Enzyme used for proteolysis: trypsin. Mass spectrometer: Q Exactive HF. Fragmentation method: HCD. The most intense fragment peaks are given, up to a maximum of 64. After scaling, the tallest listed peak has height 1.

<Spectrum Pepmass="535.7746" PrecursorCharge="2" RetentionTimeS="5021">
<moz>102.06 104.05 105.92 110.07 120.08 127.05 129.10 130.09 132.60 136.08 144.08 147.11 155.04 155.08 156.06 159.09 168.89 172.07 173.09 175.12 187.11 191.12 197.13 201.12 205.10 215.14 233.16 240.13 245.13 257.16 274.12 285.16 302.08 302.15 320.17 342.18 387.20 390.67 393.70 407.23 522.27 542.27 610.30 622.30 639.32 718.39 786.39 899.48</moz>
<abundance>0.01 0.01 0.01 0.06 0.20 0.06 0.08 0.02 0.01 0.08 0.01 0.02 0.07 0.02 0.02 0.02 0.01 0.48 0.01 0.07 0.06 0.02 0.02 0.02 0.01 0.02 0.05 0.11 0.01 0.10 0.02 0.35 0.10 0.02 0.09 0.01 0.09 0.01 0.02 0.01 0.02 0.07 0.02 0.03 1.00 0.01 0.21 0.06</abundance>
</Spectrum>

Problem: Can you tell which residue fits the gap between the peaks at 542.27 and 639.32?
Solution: Taking the difference yields 97.05, in agreement with proline (P), residue mass 97.05.

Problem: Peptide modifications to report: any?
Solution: The answer is no.

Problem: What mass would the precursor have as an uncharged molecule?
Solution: Using (m/z − 1.00728) × 2, the mass is 1069.535 Da.

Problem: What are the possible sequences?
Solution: GNLFPGFYR - confident, 99%

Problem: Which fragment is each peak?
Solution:
- 639.32: y5
- 172.07: b2
- 285.16: b3
- 786.39: y6
- 120.08: Imm-F
- 257.16: a3
- 320.17: y5++
- 136.08: Imm-Y
- 175.12: y1
- 155.04: b2-NH3
- 542.27: y4
- 899.48: y7
- 622.30: y5-NH3
- 393.70: y6++
- 302.15: int. FPG
- 155.08: int. PG
- 245.13: int. FP
- 144.08: a2
- 205.10: int. GF

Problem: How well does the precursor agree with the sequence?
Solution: Referenced to the computed m/z of 535.7745, the error is +0.1 ppm.

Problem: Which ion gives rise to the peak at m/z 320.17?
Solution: The annotation at m/z 320.17 is y5++, which stands for the last 5 residues (PGFYR), charge 2+.

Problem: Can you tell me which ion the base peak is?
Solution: m/z 639.32, ion y5, the last 5 residues (PGFYR), charge 1+.

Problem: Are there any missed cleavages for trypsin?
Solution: Zero missed sites.